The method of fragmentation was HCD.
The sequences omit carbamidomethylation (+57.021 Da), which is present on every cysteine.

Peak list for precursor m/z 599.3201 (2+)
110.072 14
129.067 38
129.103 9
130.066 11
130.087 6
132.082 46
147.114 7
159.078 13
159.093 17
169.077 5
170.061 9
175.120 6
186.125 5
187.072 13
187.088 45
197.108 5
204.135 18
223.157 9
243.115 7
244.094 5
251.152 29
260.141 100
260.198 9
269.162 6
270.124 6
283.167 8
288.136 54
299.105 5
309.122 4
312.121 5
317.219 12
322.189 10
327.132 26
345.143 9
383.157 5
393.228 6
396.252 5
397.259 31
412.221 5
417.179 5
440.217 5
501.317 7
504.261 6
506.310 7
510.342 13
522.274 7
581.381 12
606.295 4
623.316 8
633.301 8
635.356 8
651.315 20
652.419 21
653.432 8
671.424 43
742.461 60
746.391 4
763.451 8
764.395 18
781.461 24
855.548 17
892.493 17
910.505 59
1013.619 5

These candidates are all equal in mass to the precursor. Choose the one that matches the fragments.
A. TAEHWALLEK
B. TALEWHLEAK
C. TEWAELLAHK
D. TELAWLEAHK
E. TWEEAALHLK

Chosen: E (TWEEAALHLK). Totals of matched b and y ions: 1 for A, 1 for B, 4 for C, 1 for D and 10 for E.

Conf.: very strong
Ion assignments: a2 260.14 | y8 910.51 | b2 288.14 | y3 397.26 | y7 781.46 | y6 652.42 | y8-H2O 892.49 | immonium W 159.09 | immonium H 110.07 | y4 510.34 | y5 581.38 | int ALH 322.19 | y1-H2O 129.10 | y2 260.20 | y7-H2O 763.45 | y1 147.11 | b2-H2O 270.12 | int AALH 393.23 | y1-NH3 130.09 | b3 417.18